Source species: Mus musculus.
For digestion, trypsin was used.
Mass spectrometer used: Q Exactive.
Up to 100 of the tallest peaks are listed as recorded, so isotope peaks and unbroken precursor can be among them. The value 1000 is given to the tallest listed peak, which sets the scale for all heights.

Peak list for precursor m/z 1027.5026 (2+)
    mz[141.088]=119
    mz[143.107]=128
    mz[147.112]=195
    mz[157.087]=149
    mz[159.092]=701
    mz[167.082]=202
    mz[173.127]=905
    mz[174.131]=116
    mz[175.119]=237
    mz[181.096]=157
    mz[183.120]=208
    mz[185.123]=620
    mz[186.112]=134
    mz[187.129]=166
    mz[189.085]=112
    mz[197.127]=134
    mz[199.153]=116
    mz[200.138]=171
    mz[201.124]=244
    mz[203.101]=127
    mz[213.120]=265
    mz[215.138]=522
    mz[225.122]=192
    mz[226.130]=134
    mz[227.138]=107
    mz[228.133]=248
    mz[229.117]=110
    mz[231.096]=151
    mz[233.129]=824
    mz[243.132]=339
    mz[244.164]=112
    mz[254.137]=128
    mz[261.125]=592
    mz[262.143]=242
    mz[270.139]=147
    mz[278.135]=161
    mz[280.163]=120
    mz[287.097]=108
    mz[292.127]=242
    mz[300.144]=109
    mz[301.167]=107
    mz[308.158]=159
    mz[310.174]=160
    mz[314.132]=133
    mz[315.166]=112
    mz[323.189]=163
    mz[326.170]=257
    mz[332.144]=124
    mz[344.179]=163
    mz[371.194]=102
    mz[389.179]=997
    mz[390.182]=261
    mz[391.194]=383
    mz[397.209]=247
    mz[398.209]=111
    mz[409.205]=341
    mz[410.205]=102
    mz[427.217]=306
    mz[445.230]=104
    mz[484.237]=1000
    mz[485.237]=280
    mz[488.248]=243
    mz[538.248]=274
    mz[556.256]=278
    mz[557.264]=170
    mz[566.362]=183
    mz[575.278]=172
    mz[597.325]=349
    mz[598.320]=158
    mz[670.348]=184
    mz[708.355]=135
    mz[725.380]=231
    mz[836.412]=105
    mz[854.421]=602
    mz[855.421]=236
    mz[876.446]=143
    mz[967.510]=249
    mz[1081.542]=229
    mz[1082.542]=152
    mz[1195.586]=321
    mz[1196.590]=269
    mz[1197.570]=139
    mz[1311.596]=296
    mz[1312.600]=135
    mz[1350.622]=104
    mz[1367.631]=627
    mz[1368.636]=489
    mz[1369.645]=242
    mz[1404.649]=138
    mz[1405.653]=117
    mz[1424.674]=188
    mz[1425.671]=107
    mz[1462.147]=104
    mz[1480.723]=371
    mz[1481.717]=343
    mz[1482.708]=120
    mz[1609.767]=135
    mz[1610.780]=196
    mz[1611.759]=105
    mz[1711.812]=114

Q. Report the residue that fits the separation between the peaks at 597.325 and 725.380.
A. Here the gap is 128.055, a match for glutamine (Q) with its residue mass of 128.059.

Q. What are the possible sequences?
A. ELTTEID(cam)NNIEQISSYK
Match probability: 0.90

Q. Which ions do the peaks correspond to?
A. 147.112: y1+, 215.138: a2+, 225.122: b2-H2O+, 243.132: b2+, 310.174: y2+, 314.132: TTE-H2O internal, 326.170: b3-H2O+, 332.144: TTE internal, 344.179: b3+, 397.209: y3+, 398.209: y3+ isotope, 427.217: b4-H2O+, 445.230: b4+, 484.237: y4+, 485.237: y4+ isotope, 556.256: b5-H2O+, 557.264: b5-H2O+ isotope, 597.325: y5+, 708.355: y6-NH3+, 725.380: y6+, 836.412: y7-H2O+, 854.421: y7+, 855.421: y7+ isotope, 967.510: y8+, 1081.542: y9+, 1082.542: y9+ isotope, 1195.586: y10+, 1196.590: y10+ isotope, 1311.596: b11-H2O+, 1312.600: b11-H2O+ isotope, 1350.622: y11-NH3+, 1367.631: y11+, 1368.636: y11+ isotope, 1369.645: y11+ 2nd isotope, 1480.723: y12+, 1481.717: y12+ isotope, 1482.708: y12+ 2nd isotope, 1609.767: y13+, 1610.780: y13+ isotope

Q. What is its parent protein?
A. Keratin, type I cytoskeletal 10 (KRT10, P13645, Homo sapiens), residues 346 to 362.

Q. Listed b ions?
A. b2, b3 and b4.